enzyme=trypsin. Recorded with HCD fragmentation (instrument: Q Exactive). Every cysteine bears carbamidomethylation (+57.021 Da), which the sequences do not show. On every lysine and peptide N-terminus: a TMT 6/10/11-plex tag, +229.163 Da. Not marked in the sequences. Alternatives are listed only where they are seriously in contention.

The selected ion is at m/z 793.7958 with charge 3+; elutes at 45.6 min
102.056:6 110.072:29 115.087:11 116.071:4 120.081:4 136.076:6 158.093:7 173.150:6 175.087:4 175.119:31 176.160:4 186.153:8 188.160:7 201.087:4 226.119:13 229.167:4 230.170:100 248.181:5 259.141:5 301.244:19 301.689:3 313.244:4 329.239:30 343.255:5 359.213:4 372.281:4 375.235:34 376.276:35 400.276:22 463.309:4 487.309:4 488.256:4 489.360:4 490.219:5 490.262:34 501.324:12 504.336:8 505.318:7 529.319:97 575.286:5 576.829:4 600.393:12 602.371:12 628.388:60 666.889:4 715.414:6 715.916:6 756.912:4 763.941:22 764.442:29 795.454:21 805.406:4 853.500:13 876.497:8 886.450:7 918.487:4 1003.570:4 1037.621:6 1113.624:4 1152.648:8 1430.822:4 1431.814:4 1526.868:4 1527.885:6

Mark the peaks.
[(102.056, "immonium E"), (158.093, "y1-NH3"), (175.119, "y1"), (201.087, "int AE"), (226.119, "int PQ"), (230.170, "intact tag"), (259.141, "y2-NH3"), (301.244, "a1"), (329.239, "b1"), (372.281, "a2"), (375.235, "y3"), (400.276, "b2"), (490.262, "y4"), (501.324, "a3"), (529.319, "b3"), (600.393, "a4"), (628.388, "b4"), (666.889, "y10 2+"), (715.414, "y11 2+"), (715.916, "y11 2+ isotope"), (763.941, "y12 2+"), (764.442, "y12 2+ isotope"), (805.406, "y7"), (853.500, "b6"), (876.497, "y14 2+"), (918.487, "y8"), (1526.868, "y12")]

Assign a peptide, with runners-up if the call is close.
VAEVPQPPGKITVDDVTR
Match confidence: very high

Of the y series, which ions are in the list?
y1, y3, y4, y7, y8, y10, y11, y12 and y14.

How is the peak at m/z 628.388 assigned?
Peak at m/z 628.388, assigned b4: the first 4 residues (VAEV), charge 1+.

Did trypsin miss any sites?
1 altogether: after K10.

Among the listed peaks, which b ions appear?
b1, b2, b3, b4 and b6.